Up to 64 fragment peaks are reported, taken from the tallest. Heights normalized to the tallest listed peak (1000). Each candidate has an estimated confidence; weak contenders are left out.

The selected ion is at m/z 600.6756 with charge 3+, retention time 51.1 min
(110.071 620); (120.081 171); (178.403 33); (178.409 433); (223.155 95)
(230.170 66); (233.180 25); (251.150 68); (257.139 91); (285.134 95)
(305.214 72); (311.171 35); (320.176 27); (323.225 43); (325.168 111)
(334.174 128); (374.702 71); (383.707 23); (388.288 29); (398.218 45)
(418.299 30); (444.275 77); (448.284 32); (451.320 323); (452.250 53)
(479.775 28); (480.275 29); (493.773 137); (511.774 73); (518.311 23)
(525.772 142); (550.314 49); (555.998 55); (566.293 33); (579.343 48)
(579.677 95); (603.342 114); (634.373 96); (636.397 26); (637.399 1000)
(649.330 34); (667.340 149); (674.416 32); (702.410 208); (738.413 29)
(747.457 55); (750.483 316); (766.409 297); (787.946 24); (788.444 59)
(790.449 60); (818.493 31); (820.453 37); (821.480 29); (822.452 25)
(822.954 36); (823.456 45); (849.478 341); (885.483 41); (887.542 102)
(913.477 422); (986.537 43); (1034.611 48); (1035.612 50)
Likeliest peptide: (tmtpro)-M(ox)NTVFHIWK(tmtpro) (prob. 0.99)
Calculated mass: 1799.0049 Da | Mass error: +0.0 ppm | Share of listed intensity explained: 72% | Cleavages seen: 8 of 8 | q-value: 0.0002 | From protein: Protein NipSnap homolog 3A (NIPSNAP3A, Q9UFN0) | Taxon: Homo sapiens | Residues the ladder does not order: none
Annotation:
(110.071 620) "immonium H"; (120.081 171) "immonium F"; (178.403 33) "none"; (178.409 433) "none"; (223.155 95) "HI-CO internal"
(230.170 66) "none"; (233.180 25) "none"; (251.150 68) "HI internal"; (257.139 91) "FH-CO internal"; (285.134 95) "FH internal"
(305.214 72) "intact tag"; (311.171 35) "none"; (320.176 27) "none"; (323.225 43) "none"; (325.168 111) "none"
(334.174 128) "none"; (374.702 71) "none"; (383.707 23) "none"; (388.288 29) "none"; (398.218 45) "FHI internal"
(418.299 30) "none"; (444.275 77) "y4++"; (448.284 32) "none"; (451.320 323) "y1"; (452.250 53) "b1"
(479.775 28) "none"; (480.275 29) "none"; (493.773 137) "none"; (511.774 73) "none"; (518.311 23) "none"
(525.772 142) "b6++"; (550.314 49) "none"; (555.998 55) "none"; (566.293 33) "b2"; (579.343 48) "precursor-CH4SO+++"
(579.677 95) "precursor-CH4SO+++ 13C"; (603.342 114) "b3-CH4SO"; (634.373 96) "none"; (636.397 26) "none"; (637.399 1000) "y2"
(649.330 34) "b3-H2O"; (667.340 149) "b3"; (674.416 32) "none"; (702.410 208) "b4-CH4SO"; (738.413 29) "a4"
(747.457 55) "none"; (750.483 316) "y3"; (766.409 297) "b4"; (787.946 24) "none"; (788.444 59) "none"
(790.449 60) "none"; (818.493 31) "none"; (820.453 37) "none"; (821.480 29) "none"; (822.452 25) "none"
(822.954 36) "none"; (823.456 45) "none"; (849.478 341) "b5-CH4SO"; (885.483 41) "a5"; (887.542 102) "y4"
(913.477 422) "b5"; (986.537 43) "b6-CH4SO"; (1034.611 48) "y5"; (1035.612 50) "y5 13C"

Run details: The origin of the sample is Homo sapiens. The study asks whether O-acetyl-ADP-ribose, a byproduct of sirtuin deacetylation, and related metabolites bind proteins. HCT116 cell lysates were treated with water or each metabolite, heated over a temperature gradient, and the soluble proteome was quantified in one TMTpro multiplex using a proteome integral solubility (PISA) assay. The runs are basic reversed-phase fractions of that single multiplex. Recorded for this sample: strain: HCT116; material: cell lysate; extract: soluble fraction after 48-58 °C heat gradient; multiplexed treatments: water control, O-acetyl-ADP-ribose, ADP-ribose, nicotinamide, NAD, AMP (1 mM each). Cleavage enzyme: trypsin. The instrument in this experiment was Orbitrap Fusion Lumos; ions were fragmented by HCD.